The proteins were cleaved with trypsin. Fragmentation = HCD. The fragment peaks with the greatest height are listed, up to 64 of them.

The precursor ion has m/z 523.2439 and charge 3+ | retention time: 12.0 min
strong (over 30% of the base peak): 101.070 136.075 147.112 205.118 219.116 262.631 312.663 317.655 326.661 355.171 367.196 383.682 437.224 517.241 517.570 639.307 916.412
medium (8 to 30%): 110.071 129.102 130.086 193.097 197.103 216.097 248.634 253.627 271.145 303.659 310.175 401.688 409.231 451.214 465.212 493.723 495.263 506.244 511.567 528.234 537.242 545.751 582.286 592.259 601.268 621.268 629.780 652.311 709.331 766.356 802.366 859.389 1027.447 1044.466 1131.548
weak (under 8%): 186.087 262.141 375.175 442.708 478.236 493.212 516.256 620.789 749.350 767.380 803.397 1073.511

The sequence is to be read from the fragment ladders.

Charge 3+ and m/z 523.2439 put the neutral mass of the precursor at 1566.710 Da.

y fragments, read from the C-terminus, starting with one water and one proton (19.018):
y1 147.112: +128.094 = K
y2 310.175: +163.063 = Y
y3 367.196: +57.021 = G
y5 582.286: +215.090 = a mass that would fit N + T, or Q + S
y6 639.307: +57.021 = G
y7 802.366: +163.059 = Y
y8 859.389: +57.023 = G
y9 916.412: +57.023 = G
y10 1044.466: +128.054 = Q
From the last y ion to the whole peptide (MH+): 523.25 = an unresolved gap

b ladder (N-terminus first), start = proton (1.007):
b? 437.224: +436.217 = an unresolved gap
b? 652.311: +215.087 = a mass that would fit N + T, or Q + S
b? 709.331: +57.020 = G
b? 766.356: +57.025 = G

Given the precursor mass, the b ion at 437.224 and the y ion at 1044.466 break bonds that are 87.03 apart: S

Sequence with mass gaps: (436.217 Da)SQGGYG(215.090 Da)GYK.

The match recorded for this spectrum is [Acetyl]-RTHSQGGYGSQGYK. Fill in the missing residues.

436.217 = [Acetyl]-RTH (calculated 436.218)
215.090 = SQ (calculated 215.091)
The whole peptide comes to 1566.718 Da, against 1566.710 measured.

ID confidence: near certain
Peak assignments:
imm. Y 136.075
y9+ 916.412
precursor-NH3+++ 517.570
y6+ 639.307
b3+ 437.224
b5++ 326.661
b7++ 383.682
y1+ 147.112
b5-H2O++ 317.655
b6++ 355.171
precursor-H2O+++ 517.241
imm. Q 101.070
b4++ 262.631
y3+ 367.196
b3++ 219.116
y8+ 859.389
b12++ 629.780
y1-H2O+ 129.102
y7+ 802.366
b9++ 493.723
y1-NH3+ 130.086
b10++ 537.242
b7+ 766.356
b8++ 465.212
y2+ 310.175
internal SQ 216.097
b12-NH3++ 621.268
y5+ 582.286
y10-NH3+ 1027.447
b10-H2O++ 528.234
b4-H2O+ 506.244
b11++ 601.268
a3+ 409.231
b5+ 652.311
y7++ 401.688
b11-H2O++ 592.259
b4-H2O++ 253.627
y10+ 1044.466
b6+ 709.331
imm. H 110.071
internal QG 186.087